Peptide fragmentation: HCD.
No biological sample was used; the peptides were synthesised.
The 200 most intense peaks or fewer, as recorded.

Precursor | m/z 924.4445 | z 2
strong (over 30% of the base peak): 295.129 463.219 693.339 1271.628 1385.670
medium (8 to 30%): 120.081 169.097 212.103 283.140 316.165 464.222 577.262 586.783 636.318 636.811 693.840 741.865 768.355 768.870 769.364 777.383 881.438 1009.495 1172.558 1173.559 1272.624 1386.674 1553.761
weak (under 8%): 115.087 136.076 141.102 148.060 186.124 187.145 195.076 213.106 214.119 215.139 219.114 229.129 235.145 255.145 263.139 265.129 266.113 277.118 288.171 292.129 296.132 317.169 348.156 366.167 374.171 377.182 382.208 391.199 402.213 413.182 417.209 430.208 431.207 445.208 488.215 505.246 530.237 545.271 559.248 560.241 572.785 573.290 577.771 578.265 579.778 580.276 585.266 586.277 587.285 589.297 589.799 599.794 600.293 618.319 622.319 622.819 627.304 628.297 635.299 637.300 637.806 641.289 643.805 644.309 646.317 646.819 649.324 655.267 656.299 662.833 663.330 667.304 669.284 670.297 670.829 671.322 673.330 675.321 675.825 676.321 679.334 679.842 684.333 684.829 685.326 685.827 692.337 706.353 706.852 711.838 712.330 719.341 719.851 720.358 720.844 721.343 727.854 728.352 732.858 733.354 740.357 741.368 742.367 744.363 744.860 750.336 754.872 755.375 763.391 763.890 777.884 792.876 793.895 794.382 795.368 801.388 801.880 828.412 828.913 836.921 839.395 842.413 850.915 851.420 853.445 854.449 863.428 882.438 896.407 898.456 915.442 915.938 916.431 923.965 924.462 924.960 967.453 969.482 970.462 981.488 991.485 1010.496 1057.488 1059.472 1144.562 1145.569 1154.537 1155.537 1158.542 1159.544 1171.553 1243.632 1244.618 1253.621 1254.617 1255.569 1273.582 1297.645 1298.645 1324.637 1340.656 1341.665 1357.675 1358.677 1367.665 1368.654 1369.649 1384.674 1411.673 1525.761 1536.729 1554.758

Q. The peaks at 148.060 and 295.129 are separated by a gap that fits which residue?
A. Gap 147.069: phenylalanine (F), residue mass 147.068.

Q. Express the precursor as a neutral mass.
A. 1846.874 Da, from (m/z − 1.00728) × 2.

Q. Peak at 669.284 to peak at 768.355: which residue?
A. The difference is 99.071, which corresponds to valine (V), residue mass 99.068.

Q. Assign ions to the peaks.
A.
  148.060 y1 +E
  295.129 y2 +F
  366.167 y3 +A
  463.219 y4 +P
  577.262 y5 +N
  839.395 y7 +YV
  967.453 y8 +Q
  215.139 b2 +IT
  669.284 b6
  768.355 b7 +V
  881.438 b8 +I
  1009.495 b9 +Q
  1172.558 b10 +Y
  586.783 b10(2+)
  1271.628 b11 +V
  636.318 b11(2+)
  1385.670 b12 +N
  693.339 b12(2+)
  741.865 b13(2+) +P
  1553.761 b14 +A
  777.383 b14(2+)
  850.915 b15(2+) +F
  277.118 y2-H2O
  348.156 y3-H2O
  445.208 y4-H2O
  559.248 y5-H2O
  560.241 y5-NH3
  750.336 b7-H2O
  863.428 b8-H2O
  991.485 b9-H2O
  1154.537 b10-H2O
  1253.621 b11-H2O
  1367.665 b12-H2O
  1368.654 b12-NH3
  684.333 b12-H2O(2+)
  684.829 b12-NH3(2+)
  732.858 b13-H2O(2+)
  733.354 b13-NH3(2+)
  1536.729 b14-NH3
  768.870 b14-NH3(2+)
  187.145 a2
  641.289 a6
  740.357 a7
  853.445 a8
  1144.562 a10
  1243.632 a11
  1357.675 a12
  1525.761 a14
  915.442 parent-H2O(2+)
  915.938 parent-NH3(2+)
  141.102 internal PA-CO
  169.097 internal PA
  186.124 internal VN-CO
  212.103 internal NP
  214.119 internal VN
  219.114 internal AF
  235.145 internal YV-CO
  263.139 internal YV
  283.140 internal NPA
  292.129 internal QY
  316.165 internal PAF
  377.182 internal YVN
  382.208 internal VNPA
  391.199 internal QYV
  430.208 internal NPAF
  120.081 imm F
  136.076 imm Y
  213.106 internal NP isotope
  296.132 y2 isotope
  317.169 internal PAF isotope
  464.222 y4 isotope
  578.265 y5 isotope
  587.285 b10(2+) isotope
  685.326 b12-NH3(2+) isotope
  685.827 b12-NH3(2+) 2nd isotope
  693.840 b12(2+) isotope
  742.367 b13(2+) isotope
  769.364 b14-NH3(2+) isotope
  777.884 b14(2+) isotope
  851.420 b15(2+) isotope
  854.449 a8 isotope
  882.438 b8 isotope
  1010.496 b9 isotope
  1145.569 a10 isotope
  1155.537 b10-H2O isotope
  1173.559 b10 isotope
  1254.617 b11-H2O isotope
  1272.624 b11 isotope
  1358.677 a12 isotope
  1369.649 b12-NH3 isotope
  1386.674 b12 isotope
  1554.758 b14 isotope

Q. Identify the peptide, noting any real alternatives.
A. ITSDDHVIQYVNPAFE
Reliability: high

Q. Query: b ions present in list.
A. b2, b6, b7, b8, b9, b10, b11, b12, b13, b14 and b15.

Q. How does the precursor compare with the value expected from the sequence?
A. The m/z calculates to 924.4441, so the error is +0.4 ppm.

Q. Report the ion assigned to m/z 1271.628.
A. m/z 1271.628 is due to b11, that is, the first 11 residues (ITSDDHVIQYV), charge 1+.